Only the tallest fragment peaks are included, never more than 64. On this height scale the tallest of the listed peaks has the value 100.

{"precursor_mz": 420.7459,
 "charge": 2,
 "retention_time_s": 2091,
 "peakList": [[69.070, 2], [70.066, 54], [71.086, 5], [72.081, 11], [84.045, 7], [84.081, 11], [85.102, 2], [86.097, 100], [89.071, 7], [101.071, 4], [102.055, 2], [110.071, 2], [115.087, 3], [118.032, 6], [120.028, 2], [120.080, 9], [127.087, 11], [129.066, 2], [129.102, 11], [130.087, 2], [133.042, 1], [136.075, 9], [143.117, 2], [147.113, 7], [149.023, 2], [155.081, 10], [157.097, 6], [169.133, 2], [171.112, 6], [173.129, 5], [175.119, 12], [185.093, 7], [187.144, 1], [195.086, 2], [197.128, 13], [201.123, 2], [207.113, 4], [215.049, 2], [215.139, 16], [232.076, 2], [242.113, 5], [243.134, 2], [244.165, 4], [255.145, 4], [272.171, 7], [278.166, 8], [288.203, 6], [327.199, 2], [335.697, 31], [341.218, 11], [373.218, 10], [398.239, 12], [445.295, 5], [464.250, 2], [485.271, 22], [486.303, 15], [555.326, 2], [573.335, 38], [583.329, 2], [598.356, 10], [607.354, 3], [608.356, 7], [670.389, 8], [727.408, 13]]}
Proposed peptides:
1) ELLSGPPK | 99%
Mods: none
Molecular formula: C38H65N9O12
Mass error: +2.4 ppm
Matched intensity: 52%
Bonds covered: 6 of 7
Protein: Peptidase S1 domain-containing protein (DPMN_149688, A0A9D4FGA7)
Position in protein: 154-161
Taxon: Dreissena polymorpha
Labelled peaks: 147.113 [y_1]; 244.165 [y_2]; 341.218 [y_3]; 398.239 [y_4]; 485.271 [y_5]; 598.356 [y_6]; 243.134 [b_2]; 129.102 [y_1-18]; 130.087 [y_1-17]; 102.055 [a_1]; 215.139 [a_2]; 127.087 [int. GP-28]; 155.081 [int. GP]; 173.129 [int. LS-28]; 201.123 [int. LS]; 242.113 [int. SGP]; 70.066 [immonium P]; 84.045 [immonium E-18]; 84.081 [immonium K-17]; 86.097 [immonium L/I]

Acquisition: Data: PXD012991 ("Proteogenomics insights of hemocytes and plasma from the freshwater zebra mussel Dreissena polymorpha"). In terms of species, the sample is from Dreissena polymorpha. Protease used: trypsin. Spectra from Q Exactive.